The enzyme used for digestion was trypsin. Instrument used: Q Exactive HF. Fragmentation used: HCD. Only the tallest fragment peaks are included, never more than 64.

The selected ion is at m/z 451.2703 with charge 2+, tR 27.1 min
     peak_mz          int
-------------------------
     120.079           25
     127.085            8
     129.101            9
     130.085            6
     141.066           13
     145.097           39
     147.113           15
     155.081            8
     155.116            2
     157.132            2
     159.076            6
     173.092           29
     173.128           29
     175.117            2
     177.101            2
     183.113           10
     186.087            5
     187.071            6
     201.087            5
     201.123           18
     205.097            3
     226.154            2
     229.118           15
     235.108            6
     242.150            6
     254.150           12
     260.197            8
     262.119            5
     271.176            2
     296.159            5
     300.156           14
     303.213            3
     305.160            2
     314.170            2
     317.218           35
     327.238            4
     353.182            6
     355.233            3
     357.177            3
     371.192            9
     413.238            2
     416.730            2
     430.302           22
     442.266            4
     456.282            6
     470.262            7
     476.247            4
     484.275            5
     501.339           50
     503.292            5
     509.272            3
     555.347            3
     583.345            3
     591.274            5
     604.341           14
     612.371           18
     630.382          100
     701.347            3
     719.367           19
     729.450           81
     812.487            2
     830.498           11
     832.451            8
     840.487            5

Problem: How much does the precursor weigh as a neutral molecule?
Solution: 900.526 Da; that is (m/z − 1.00728) times 2.

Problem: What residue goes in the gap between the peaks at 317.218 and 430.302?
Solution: Taking the difference yields 113.084, in agreement with leucine or isoleucine (L/I), residue mass 113.084.

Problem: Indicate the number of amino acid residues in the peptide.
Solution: A total of 9 residues.

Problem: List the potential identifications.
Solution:
* ATVEALGLK, probability 99%

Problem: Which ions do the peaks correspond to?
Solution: 147.113 (y1), 260.197 (y2), 317.218 (y3), 430.302 (y4), 501.339 (y5), 630.382 (y6), 729.450 (y7), 830.498 (y8), 173.092 (b2), 129.101 (y1-H2O), 130.085 (y1-NH3), 612.371 (y6-H2O), 812.487 (y8-H2O), 155.081 (b2-H2O), 254.150 (b3-H2O), 145.097 (a2), 442.266 (precursor-H2O^2), 173.128 (int(TV-CO)), 183.113 (int(TV-H2O)), 201.087 (int(EA)), 201.123 (int(TV)), 229.118 (int(VE)), 242.150 (int(ALG)), 296.159 (int(EAL-H2O)), 300.156 (int(VEA)), 314.170 (int(EAL)), 355.233 (int(ALGL)), 371.192 (int(EALG)), 413.238 (int(VEAL))

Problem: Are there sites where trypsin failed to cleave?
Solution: Zero missed sites.

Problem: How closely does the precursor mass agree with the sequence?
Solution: Using the theoretical m/z of 451.2713, one obtains an error of -2.2 ppm.